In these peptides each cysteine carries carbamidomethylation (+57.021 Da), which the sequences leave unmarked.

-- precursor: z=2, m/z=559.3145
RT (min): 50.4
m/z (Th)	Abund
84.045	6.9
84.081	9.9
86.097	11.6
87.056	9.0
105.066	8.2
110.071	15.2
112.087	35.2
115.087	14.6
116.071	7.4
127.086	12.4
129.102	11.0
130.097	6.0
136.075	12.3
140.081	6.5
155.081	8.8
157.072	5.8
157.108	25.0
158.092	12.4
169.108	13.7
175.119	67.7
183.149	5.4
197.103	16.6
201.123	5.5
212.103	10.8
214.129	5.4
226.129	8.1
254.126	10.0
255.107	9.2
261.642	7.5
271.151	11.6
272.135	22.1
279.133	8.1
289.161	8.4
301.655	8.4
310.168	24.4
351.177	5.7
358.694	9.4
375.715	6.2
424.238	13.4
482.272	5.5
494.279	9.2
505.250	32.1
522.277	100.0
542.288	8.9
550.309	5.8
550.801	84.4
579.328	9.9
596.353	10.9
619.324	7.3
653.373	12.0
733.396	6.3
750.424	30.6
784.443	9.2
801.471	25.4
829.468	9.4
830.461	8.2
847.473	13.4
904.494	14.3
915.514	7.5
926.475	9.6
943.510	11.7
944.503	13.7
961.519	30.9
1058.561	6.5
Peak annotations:
  175.12 y1
  289.16 y2
  596.35 y5
  653.37 y6
  750.42 y7
  375.72 y7(2+)
  847.47 y8
  424.24 y8(2+)
  904.49 y9
  961.52 y10
  214.13 b2
  271.15 b3
  522.28 b6
  261.64 b6(2+)
  619.32 b7
  310.17 b7(2+)
  358.69 b8(2+)
  829.47 b9
  943.51 b10
  157.11 y1-H2O
  158.09 y1-NH3
  272.14 y2-NH3
  482.27 y4-NH3
  579.33 y5-NH3
  733.40 y7-NH3
  197.10 b2-NH3
  254.13 b3-NH3
  351.18 b4-NH3
  505.25 b6-NH3
  301.66 b7-NH3(2+)
  926.48 b10-NH3
  494.28 a6
  801.47 a9
  915.51 a10
  550.31 parent-H2O(2+)
  550.80 parent-NH3(2+)
  127.09 internal GP-CO
  155.08 internal GP
  212.10 internal GGP
  86.10 immonium L/I
  87.06 immonium N
  112.09 immonium R-NH3
Match: RGGPPGPPINR
Reliability: 99%
Molecular formula: C48H80N18O13; Calculated mass: 1116.6152 Da; Precursor error: -0.7 ppm; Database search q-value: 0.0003; Protein match: Eukaryotic translation initiation factor 4 gamma 1 (Eif4g1, Q6NZJ6); Position in protein: 1036-1046

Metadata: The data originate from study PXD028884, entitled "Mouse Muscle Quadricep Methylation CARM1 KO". The sample was obtained from Mus musculus. Sample conditions: material: quadriceps muscle; genotype: CARM1 muscle knockout; extract: monomethyl arginine immunoaffinity enrichment. Cleavage enzyme: trypsin. Spectra were recorded on Q Exactive HF using HCD fragmentation.